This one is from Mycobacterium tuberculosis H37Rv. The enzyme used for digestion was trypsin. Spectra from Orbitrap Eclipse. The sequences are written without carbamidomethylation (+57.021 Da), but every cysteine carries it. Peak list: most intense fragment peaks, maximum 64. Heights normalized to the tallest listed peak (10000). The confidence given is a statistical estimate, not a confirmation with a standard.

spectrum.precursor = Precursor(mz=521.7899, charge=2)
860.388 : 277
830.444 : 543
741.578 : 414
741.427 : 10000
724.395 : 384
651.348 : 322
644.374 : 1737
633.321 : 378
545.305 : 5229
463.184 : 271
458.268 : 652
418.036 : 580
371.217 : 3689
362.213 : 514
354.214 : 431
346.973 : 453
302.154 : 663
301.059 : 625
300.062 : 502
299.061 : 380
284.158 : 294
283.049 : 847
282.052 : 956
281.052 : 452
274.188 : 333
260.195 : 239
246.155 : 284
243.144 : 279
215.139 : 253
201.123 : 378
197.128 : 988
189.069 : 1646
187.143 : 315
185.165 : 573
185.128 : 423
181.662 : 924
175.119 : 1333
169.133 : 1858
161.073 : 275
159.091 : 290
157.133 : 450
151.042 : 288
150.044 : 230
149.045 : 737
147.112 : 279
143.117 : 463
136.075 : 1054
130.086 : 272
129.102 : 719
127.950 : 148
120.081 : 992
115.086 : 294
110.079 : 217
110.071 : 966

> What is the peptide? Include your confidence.
MGIPVSSPVR - firm, 99%

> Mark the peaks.
| m/z | ion |
|---|---|
| 175.119 | y1 |
| 274.188 | y2 |
| 458.268 | y4 |
| 545.305 | y5 |
| 644.374 | y6 |
| 741.427 | y7 |
| 371.217 | y7²⁺ |
| 189.069 | b2 |
| 302.154 | b3 |
| 354.214 | y3-NH3 |
| 724.395 | y7-NH3 |
| 362.213 | y7-H2O²⁺ |
| 161.073 | a2 |
| 169.133 | int. PV-CO |
| 197.128 | int. PV |
| 284.158 | int. PVS |

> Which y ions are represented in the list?
y1, y2, y4, y5, y6 and y7.

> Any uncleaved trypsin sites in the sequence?
Zero.

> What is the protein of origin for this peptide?
mannose-6-phosphate isomerase (manA, O05898), residues 115 to 124.